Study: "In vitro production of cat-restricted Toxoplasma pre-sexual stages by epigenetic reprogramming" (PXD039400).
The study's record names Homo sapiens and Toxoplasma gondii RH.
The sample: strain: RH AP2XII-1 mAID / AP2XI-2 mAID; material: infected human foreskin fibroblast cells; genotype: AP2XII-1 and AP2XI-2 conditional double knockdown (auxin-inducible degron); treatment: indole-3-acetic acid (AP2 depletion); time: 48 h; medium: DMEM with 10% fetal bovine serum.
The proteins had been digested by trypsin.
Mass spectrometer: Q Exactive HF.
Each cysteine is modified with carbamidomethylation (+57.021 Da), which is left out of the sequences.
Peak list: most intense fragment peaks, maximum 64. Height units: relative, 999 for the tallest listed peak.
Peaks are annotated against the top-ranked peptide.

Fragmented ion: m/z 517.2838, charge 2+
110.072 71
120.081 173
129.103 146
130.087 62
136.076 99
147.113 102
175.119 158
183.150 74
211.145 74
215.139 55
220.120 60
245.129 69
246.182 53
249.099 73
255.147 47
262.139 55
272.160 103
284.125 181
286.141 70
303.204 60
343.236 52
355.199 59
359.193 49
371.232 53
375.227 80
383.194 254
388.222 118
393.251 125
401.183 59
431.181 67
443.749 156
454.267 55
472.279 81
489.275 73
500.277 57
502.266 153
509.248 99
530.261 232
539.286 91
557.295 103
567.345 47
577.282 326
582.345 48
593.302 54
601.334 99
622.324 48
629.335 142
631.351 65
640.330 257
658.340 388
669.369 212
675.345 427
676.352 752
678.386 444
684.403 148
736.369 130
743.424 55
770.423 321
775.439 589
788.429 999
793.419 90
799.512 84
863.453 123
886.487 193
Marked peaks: 120.08 imm F; 129.10 y1-H2O; 130.09 y1-NH3; 147.11 y1; 245.13 b2; 262.14 y2; 375.23 y3; 431.18 int. SDLD; 443.75 y8++; 577.28 y5; 658.34 y6-H2O; 676.35 y6; 886.49 y8
Peptide call: FPLVSDLDK 99%
Modifications: none
Chemical formula: C48H76N10O15
Theoretical neutral mass: 1032.5492 Da
Explained intensity: 26%
Protein: Peroxiredoxin 3 (BN1205_025170, A0A0F7V1V9)
Residues: 184-192
Neutral mass: 1032.553 Da
Order not shown by the fragments: S5-D6
Probably mixed in: DAIKETLPGEVFVK, charge 3, m/z 515.96; its peaks: 246.18 y2; 393.25 y3; 557.30 b5; 678.39 y6; 775.44 y7